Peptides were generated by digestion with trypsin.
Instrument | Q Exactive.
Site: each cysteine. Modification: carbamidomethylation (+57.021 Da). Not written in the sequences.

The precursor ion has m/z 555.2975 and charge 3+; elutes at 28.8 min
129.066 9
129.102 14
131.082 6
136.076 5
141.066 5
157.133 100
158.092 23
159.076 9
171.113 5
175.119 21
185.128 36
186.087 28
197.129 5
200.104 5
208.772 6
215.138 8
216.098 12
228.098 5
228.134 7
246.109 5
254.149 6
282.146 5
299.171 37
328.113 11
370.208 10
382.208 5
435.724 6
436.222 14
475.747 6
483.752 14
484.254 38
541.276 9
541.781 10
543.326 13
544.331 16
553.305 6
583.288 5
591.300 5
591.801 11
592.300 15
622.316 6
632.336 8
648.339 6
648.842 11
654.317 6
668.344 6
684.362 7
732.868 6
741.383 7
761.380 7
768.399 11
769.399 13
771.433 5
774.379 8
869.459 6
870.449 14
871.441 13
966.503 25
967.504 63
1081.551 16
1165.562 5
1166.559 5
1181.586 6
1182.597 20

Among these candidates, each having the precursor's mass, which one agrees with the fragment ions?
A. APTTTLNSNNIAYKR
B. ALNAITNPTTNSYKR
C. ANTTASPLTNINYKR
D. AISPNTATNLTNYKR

B, namely ALNAITNPTTNSYKR. Count of matched b and y ions: 1 for A, 11 for B, 2 for C and 3 for D.

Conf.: near certain
Fragment ions: 157.133 = a2, 299.171 = b3, 185.128 = b2, 966.503 = y8, 158.092 = y1-NH3, 175.119 = y1, 483.752 = y8 2+, 768.399 = y6, 370.208 = b4, 1181.586 = y10, 869.459 = y7, 553.305 = y4, 591.300 = y10 2+, 282.146 = b3-NH3, 136.076 = Y immonium